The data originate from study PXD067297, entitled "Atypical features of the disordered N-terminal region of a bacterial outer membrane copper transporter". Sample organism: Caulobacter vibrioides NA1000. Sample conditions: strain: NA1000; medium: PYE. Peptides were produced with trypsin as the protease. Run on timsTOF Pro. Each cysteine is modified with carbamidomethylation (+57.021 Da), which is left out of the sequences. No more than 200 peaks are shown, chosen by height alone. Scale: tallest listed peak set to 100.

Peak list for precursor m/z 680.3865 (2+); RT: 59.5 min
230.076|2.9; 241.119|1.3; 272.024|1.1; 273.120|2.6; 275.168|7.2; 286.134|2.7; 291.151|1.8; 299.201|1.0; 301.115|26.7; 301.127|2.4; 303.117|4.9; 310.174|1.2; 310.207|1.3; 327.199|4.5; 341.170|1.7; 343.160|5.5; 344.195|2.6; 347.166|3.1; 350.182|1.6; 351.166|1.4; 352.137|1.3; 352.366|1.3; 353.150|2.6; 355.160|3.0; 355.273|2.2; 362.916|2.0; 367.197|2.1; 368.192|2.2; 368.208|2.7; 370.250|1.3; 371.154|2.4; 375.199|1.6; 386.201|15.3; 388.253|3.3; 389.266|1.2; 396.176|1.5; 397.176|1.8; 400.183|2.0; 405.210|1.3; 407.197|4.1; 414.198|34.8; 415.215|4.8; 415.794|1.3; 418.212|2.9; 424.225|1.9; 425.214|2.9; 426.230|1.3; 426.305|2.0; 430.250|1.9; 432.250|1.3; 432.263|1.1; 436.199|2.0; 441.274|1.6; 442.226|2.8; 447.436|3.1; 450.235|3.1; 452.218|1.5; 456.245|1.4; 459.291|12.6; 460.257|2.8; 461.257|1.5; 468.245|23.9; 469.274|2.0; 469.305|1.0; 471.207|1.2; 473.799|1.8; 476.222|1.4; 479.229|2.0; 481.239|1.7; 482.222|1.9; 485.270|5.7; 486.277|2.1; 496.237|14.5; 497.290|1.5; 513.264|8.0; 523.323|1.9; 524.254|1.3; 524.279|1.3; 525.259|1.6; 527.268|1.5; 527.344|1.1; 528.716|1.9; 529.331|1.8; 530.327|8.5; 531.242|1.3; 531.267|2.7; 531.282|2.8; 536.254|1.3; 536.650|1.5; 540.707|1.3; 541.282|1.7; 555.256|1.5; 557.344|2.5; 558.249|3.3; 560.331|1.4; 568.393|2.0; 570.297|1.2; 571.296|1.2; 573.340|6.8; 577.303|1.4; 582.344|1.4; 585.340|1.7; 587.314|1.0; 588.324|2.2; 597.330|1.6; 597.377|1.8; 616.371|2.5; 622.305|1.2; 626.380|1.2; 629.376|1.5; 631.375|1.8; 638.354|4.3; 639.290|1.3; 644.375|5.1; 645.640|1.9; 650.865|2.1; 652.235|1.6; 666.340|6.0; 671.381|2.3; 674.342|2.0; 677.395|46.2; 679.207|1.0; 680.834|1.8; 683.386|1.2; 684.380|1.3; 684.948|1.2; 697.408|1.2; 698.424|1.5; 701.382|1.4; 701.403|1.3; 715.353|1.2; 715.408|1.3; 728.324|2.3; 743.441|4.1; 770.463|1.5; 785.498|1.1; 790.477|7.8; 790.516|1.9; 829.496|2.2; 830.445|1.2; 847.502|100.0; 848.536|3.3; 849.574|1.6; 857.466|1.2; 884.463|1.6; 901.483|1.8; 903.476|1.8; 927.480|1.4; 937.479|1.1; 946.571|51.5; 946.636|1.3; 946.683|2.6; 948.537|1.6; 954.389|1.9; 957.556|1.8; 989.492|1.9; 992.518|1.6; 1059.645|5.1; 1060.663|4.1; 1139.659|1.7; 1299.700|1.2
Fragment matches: 230.076: int DN; 273.120: a3; 275.168: y3; 301.115: b3; 327.199: int NLV; 343.160: int DNL; 386.201: a4; 388.253: y4; 397.176: b4-NH3; 414.198: b4; 442.226: int DNLV; 459.291: y5; 485.270: a5; 486.277: a5 isotope; 496.237: b5-NH3; 513.264: b5; 530.327: y6; 666.340: b7-NH3; 671.381: precursor-H2O^2; 677.395: y7; 790.477: y8; 830.445: b8; 847.502: y9; 884.463: b9-NH3; 901.483: b9; 946.571: y10; 1059.645: y11
Putative peptide: ADNLVGIFAALAGK
Confidence: 99%
Lower-ranked matches: none
Modifications: none
Chemical formula: C62H102N16O18
Monoisotopic mass: 1358.7558 Da
Precursor mass error: +1.9 ppm
Intensity explained: 58%
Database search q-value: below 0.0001
From protein: Tryptophan--tRNA ligase (trpS, Q9AC05)
Peptide ends: one end was not made by the enzyme